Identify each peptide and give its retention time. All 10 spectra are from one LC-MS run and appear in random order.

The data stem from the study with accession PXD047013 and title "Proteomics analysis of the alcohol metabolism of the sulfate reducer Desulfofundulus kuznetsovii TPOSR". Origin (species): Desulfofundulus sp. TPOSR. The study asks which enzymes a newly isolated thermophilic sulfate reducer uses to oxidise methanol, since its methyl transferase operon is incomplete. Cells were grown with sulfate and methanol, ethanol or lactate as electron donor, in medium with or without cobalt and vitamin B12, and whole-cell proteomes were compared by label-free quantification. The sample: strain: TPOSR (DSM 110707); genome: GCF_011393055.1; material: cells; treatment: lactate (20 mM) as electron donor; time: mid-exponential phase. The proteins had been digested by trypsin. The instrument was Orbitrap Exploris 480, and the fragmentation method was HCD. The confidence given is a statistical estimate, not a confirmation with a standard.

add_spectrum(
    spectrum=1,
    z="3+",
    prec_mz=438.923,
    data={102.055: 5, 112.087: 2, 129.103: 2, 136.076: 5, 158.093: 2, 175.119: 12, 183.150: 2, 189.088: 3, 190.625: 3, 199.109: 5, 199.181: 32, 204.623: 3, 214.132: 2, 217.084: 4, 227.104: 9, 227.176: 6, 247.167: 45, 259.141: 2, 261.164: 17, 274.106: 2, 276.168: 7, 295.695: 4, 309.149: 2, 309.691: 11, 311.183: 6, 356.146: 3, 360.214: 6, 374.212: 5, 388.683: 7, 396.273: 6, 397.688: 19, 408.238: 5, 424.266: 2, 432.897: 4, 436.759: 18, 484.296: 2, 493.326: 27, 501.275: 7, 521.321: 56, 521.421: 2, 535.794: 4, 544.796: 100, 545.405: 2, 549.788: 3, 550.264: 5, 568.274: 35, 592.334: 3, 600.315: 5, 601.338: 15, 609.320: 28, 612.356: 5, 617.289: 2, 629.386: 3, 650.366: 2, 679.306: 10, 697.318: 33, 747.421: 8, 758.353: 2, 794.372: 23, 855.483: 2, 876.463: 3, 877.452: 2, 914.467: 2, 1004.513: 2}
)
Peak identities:
y1 175.119
y6 629.386
y9^2 436.759
y10^2 501.275
y11^2 544.796
y12^2 601.338
b2 227.176
y1-17 158.093
y4-17 484.296
y6-17 612.356
y9-17 855.483
y11-18^2 535.794
y12-18^2 592.334
a2 199.181
int SEG 274.106
imm. E 102.055
imm. R-17 112.087
Possible identities:
  LISEGSVGAGLRR, probability 0.99
RT: 18.1 min

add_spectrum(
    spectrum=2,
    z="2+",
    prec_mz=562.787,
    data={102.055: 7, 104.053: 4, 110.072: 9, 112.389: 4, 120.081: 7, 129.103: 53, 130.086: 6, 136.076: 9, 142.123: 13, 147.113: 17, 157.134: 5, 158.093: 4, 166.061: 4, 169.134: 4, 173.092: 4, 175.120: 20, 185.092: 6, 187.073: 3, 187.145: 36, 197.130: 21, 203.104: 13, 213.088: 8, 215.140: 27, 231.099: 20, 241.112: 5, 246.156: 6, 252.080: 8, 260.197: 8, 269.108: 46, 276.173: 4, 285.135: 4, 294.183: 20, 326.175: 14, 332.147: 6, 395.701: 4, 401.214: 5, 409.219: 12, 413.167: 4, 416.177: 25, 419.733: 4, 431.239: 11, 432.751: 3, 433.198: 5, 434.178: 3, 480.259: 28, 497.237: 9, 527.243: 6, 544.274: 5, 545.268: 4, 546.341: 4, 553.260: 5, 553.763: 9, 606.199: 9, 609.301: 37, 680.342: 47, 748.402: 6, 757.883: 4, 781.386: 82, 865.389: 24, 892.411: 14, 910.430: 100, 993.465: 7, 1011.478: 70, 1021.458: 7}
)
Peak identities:
y1 175.120
y2 246.156
y3 409.219
y4 480.259
y5 609.301
y6 680.342
y7 781.386
y8 910.430
y9 1011.478
b2 215.140
y1-17 158.093
y8-18 892.411
y9-18 993.465
y9-18^2 497.237
b2-18 197.130
b3-18 326.175
a2 187.145
int TA 173.092
int TE-28 203.104
int TE-18 213.088
int TE 231.099
int TET 332.147
imm. E 102.055
imm. Y 136.076
Possible identities:
  ITETAEAYAR, probability 0.99
RT: 14.8 min

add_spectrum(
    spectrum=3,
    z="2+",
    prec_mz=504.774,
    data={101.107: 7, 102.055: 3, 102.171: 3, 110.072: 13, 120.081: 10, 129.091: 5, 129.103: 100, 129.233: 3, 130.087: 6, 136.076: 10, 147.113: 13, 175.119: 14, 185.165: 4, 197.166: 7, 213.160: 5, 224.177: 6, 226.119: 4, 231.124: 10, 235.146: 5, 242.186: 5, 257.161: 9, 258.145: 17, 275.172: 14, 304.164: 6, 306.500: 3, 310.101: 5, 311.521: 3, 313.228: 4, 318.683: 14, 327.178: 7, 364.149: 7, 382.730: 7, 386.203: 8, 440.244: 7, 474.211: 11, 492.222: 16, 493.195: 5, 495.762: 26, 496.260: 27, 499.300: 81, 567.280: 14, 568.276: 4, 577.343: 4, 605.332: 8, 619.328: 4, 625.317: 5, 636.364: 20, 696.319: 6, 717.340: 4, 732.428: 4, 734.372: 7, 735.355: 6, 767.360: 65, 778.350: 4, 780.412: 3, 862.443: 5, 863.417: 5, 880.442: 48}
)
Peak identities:
y1 147.113
y2 275.172
y4 567.280
y5 696.319
y6 767.360
y7 880.442
b2 242.186
b3 313.228
b5 605.332
b6 734.372
b7 862.443
y1-18 129.103
y1-17 130.087
y2-18 257.161
y2-17 258.145
y3-18 386.203
y7-17 863.417
b2-18 224.177
b6-17 717.340
a1 101.107
precursor-18^2 495.762
precursor-17^2 496.260
int AEY 364.149
int AEYE 493.195
imm. E 102.055
imm. Y 136.076
Possible identities:
  KLAEYEQK, probability 0.99
RT: 9.4 min

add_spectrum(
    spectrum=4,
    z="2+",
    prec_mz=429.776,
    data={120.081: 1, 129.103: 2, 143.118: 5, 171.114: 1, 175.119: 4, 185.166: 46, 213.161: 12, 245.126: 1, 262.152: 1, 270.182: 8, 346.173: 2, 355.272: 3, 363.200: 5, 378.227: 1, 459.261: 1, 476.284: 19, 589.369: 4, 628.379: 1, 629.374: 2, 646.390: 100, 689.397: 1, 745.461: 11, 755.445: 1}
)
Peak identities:
y1 175.119
y2 262.152
y3 363.200
y4 476.284
y5 589.369
y6 646.390
y7 745.461
b2 213.161
b3 270.182
y2-17 245.126
y3-17 346.173
y4-17 459.261
y6-18 628.379
a2 185.166
int GI-28 143.118
int GI 171.114
Possible identities:
  LVGIITSR, probability 0.99
RT: 21.8 min

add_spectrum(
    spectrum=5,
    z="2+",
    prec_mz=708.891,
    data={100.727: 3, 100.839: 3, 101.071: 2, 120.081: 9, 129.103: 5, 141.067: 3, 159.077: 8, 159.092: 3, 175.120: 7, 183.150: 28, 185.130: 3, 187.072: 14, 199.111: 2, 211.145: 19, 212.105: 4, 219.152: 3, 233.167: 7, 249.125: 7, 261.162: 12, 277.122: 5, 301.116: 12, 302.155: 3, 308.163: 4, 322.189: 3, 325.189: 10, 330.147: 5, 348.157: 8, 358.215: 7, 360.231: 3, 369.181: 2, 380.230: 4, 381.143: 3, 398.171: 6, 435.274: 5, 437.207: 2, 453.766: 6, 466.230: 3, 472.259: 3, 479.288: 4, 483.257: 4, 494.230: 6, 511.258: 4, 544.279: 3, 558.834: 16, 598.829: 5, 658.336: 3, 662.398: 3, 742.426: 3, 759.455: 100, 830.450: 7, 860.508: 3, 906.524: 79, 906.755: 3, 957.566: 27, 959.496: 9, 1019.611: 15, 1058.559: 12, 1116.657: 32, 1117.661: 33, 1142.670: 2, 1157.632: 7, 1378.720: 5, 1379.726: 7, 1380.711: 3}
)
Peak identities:
y1 175.120
y2 322.189
y3 435.274
y5 662.398
y6 759.455
y6^2 380.230
y7 906.524
y7^2 453.766
y8 1019.611
y9 1116.657
y9^2 558.834
b2 187.072
b3 301.116
b4 398.171
b5 511.258
y6-17 742.426
b4-17 381.143
b5-17 494.230
a2 159.077
a5 483.257
int PI-28 183.150
int PI 211.145
int NP 212.105
int IF-28 233.167
int IF 261.162
int NPI 325.189
int PIF 358.215
int NPIF 472.259
imm. F 120.081
y9 13C 1117.661
Possible identities:
  GENPIFPNIIFR, probability 0.99
RT: 43.3 min

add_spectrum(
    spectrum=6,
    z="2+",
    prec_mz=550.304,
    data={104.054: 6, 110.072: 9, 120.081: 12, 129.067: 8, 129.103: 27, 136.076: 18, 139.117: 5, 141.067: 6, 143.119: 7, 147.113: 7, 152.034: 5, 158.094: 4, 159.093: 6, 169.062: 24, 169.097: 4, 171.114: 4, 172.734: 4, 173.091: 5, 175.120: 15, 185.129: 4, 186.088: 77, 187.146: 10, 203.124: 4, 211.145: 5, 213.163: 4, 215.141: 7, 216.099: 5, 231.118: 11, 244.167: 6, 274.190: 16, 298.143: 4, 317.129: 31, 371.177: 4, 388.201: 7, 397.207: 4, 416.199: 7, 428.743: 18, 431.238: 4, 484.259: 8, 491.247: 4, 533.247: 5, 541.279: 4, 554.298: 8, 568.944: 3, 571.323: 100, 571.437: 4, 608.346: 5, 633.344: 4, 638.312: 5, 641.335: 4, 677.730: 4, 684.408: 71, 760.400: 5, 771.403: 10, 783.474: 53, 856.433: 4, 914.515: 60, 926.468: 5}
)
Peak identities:
y1 175.120
y2 274.190
y5 571.323
y6 684.408
y7 783.474
y8 914.515
b2 186.088
b3 317.129
b4 416.199
y5-17 554.298
b2-17 169.062
a2 158.094
a4 388.201
int PA 169.097
int MV-28 203.124
int LP 211.145
int VL 213.163
int MV 231.118
int PAE 298.143
int PAEV 397.207
imm. M 104.054
Possible identities:
  GQMVLPAEVR, probability 0.99
RT: 24.3 min

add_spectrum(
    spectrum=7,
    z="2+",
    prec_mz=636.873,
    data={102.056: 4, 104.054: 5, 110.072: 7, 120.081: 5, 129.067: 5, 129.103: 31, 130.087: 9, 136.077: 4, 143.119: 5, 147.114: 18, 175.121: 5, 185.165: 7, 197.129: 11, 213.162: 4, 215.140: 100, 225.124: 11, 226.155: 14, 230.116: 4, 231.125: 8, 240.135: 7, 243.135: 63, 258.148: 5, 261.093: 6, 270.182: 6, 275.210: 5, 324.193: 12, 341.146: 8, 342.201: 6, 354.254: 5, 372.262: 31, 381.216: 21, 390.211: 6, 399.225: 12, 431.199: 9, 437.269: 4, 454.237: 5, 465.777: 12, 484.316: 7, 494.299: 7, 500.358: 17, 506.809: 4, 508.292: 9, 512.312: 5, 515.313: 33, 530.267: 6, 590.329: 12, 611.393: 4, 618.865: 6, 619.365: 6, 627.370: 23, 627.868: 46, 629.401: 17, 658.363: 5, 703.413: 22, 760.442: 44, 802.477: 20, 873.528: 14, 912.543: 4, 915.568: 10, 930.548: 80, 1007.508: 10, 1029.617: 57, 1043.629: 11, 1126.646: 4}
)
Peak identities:
y1 175.121
y3 390.211
y5 590.329
y6 703.413
y7 802.477
y8 915.568
y10 1043.629
b2 230.116
b4-17 341.146
b5-17 454.237
precursor-18^2 627.868
Possible identities:
  QTGALVISISQR, probability 0.99
RT: 26.6 min

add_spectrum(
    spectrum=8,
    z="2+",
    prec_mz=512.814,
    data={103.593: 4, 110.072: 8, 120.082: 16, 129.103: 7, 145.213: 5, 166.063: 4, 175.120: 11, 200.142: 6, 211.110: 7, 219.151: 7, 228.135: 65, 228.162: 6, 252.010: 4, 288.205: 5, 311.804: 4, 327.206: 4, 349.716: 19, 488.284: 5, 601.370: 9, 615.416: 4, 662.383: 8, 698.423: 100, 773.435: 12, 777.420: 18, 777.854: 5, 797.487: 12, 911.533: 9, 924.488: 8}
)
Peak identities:
y1 175.120
y2 288.205
y4 488.284
y5 601.370
y6 698.423
y6^2 349.716
y7 797.487
y8 911.533
b2 228.135
b3 327.206
b2-17 211.110
a2 200.142
Possible identities:
  INVPLAELR, probability 0.99
RT: 29.9 min

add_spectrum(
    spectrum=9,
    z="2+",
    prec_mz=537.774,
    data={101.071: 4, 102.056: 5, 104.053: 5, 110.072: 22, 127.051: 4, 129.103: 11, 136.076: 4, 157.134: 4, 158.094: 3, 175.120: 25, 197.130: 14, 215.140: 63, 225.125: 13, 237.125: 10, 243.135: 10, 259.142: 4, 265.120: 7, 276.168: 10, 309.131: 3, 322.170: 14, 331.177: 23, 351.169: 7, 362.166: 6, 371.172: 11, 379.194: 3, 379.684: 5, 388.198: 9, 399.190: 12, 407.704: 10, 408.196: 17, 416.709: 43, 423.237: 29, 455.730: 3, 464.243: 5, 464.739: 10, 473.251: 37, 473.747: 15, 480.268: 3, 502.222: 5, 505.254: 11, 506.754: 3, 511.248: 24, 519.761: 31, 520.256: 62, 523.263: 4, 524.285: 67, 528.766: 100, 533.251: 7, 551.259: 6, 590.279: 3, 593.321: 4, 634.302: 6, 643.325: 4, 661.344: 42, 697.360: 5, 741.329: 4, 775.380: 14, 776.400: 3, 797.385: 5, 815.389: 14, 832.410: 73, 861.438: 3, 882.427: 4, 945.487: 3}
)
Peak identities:
y1 175.120
y2 276.168
y3 423.237
y4 524.285
y5 661.344
y5^2 331.177
y6^2 388.198
y7 832.410
y7^2 416.709
y8 945.487
y8^2 473.251
b2 243.135
b5 551.259
y1-17 158.094
y2-17 259.142
y5-18^2 322.170
y6-18^2 379.194
y6-17^2 379.684
y7-17 815.389
y7-18^2 407.704
y7-17^2 408.196
y8-18^2 464.243
y8-17^2 464.739
b2-18 225.125
b5-18 533.251
b6-18 634.302
a1 102.056
a2 215.140
a5 523.263
precursor-18^2 528.766
int GNH 309.131
imm. H 110.072
Possible identities:
  ELGNHTFTR, probability 0.99
RT: 13.0 min

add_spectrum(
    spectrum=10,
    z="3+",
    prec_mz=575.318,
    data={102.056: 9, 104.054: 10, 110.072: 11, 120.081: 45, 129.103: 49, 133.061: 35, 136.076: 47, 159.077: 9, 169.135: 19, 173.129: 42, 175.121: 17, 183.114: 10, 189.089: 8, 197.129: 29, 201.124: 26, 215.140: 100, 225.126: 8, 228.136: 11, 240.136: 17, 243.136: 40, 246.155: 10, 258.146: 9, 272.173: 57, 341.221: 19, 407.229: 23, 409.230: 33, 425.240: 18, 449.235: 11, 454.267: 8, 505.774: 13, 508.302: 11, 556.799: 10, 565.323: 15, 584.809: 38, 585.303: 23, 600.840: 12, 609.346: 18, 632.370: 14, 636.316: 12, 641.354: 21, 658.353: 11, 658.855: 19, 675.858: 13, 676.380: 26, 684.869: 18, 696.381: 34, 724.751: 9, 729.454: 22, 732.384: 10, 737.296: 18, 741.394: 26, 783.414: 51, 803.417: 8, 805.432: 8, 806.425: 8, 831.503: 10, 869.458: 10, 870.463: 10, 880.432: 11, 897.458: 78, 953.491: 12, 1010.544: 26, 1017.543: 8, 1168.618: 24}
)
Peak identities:
y1 175.121
y2 272.173
y3 409.230
y4 508.302
y5 609.346
y6 696.381
y7 783.414
y8 897.458
y8^2 449.235
y9 1010.544
y9^2 505.774
y11 1168.618
y11^2 584.809
y12^2 641.354
y13^2 684.869
b2 243.136
y8-17 880.432
y13-18^2 675.858
b2-18 225.126
b4-18 425.240
a1 102.056
a2 215.140
int GT 159.077
int IS-28 173.129
int IS-18 183.114
int ST 189.089
int IS 201.124
int LN 228.136
int SIG-18 240.136
int SIG 258.146
imm. H 110.072
Possible identities:
  EIISIGTLNSSTVHPR, probability 0.99
RT: 27.0 min